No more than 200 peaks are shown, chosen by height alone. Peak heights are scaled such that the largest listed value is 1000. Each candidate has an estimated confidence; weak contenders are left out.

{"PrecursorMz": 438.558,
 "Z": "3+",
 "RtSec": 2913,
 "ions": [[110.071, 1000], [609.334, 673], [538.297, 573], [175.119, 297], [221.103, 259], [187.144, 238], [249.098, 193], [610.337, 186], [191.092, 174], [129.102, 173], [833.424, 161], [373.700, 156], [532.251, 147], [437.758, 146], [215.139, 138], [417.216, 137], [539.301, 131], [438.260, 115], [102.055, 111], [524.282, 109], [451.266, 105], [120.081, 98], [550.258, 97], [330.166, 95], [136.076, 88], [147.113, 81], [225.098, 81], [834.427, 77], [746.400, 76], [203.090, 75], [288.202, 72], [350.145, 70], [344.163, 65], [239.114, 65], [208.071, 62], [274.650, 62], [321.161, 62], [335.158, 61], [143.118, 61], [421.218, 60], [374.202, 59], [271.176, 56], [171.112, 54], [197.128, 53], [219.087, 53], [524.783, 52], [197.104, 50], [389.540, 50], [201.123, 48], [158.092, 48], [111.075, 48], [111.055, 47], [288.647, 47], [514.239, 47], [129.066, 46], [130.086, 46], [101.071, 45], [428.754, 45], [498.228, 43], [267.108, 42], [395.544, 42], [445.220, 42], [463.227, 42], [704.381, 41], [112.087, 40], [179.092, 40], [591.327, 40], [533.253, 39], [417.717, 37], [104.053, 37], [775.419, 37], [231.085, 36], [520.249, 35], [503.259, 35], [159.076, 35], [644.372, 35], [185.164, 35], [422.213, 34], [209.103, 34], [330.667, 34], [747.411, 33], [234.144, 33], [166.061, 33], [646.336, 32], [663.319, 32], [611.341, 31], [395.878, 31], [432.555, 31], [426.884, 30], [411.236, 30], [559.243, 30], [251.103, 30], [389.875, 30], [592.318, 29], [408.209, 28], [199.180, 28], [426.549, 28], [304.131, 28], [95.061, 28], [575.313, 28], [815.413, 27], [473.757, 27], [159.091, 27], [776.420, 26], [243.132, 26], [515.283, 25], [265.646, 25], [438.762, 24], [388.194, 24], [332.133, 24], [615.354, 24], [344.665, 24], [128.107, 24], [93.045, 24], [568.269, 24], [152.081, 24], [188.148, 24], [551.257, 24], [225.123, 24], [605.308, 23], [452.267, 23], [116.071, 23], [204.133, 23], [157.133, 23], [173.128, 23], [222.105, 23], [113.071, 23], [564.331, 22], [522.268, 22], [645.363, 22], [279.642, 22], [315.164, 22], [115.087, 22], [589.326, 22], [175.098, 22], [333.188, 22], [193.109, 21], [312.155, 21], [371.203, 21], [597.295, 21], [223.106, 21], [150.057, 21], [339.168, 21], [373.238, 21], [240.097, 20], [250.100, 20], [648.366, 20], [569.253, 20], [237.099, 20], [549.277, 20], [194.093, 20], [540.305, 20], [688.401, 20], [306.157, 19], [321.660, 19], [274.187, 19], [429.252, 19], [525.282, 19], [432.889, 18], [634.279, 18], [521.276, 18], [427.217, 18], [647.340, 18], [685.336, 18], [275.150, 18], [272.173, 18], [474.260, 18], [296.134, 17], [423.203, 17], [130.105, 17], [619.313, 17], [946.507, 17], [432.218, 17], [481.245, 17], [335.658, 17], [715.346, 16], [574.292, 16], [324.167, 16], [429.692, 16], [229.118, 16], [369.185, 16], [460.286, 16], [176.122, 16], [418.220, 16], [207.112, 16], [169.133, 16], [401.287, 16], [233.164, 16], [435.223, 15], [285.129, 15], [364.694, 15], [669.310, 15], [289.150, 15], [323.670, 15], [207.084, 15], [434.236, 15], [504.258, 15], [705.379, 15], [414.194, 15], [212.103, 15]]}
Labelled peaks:
  102.06 a1
  110.07 imm H
  111.08 imm H 13C
  112.09 imm R-NH3
  136.08 imm Y
  158.09 y1-NH3
  159.08 int. AS
  173.13 int. LS-CO
  175.12 y1
  176.12 y1 13C
  187.14 int. TL-CO
  188.15 int. TL-CO 13C
  197.10 int. SH-CO
  197.13 int. TL-H2O
  201.12 int. LS
  209.10 int. HA
  215.14 int. TL
  223.11 int. SY-CO
  225.10 int. SH
  239.11 a2
  249.10 b2-H2O
  250.10 b2-H2O 13C
  251.10 int. SY
  267.11 b2
  271.18 y2-NH3
  288.20 y2
  296.13 int. SHA
  344.16 b6-H2O++
  344.67 b6-H2O++ 13C
  350.15 b3-H2O
  364.69 y6-H2O++
  373.70 y6++
  374.20 y6++ 13C
  395.54 y10+++
  395.88 y10+++ 13C
  408.21 y7-H2O++
  417.22 y7++
  417.72 y7++ 13C
  418.22 y7++ 13C2
  432.56 p-H2O+++
  432.89 p-H2O+++ 13C
  434.24 y3-NH3
  435.22 int. ASYL
  451.27 y3
  452.27 y3 13C
  463.23 b4-H2O
  473.76 y8++
  474.26 y8++ 13C
  524.28 y9++
  524.78 y9++ 13C
  525.28 y9++ 13C2
  538.30 y4
  539.30 y4 13C
  540.31 y4 13C2
  550.26 b5-H2O
  551.26 b5-H2O 13C
  568.27 b5
  591.33 y5-H2O
  609.33 y5
  610.34 y5 13C
  611.34 y5 13C2
  815.41 y7-H2O
  833.42 y7
  834.43 y7 13C
  946.51 y8
Top hit: (ac)-SHTLSHASYLR (fairly high, 90%)
Chemical formula: C57H88N18O18
Theoretical neutral mass: 1312.6524 Da
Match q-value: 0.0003
Species: Mus musculus

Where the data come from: Derived from Mus musculus. Sample conditions: material: whole brain lysate immunoprecipitate; treatment: anti-Gαo IP, GTPγS; dose: 100 µM nucleotide; extract: gel plug in-gel tryptic digest. Proteolytic enzyme: trypsin. Measured on Q Exactive Plus.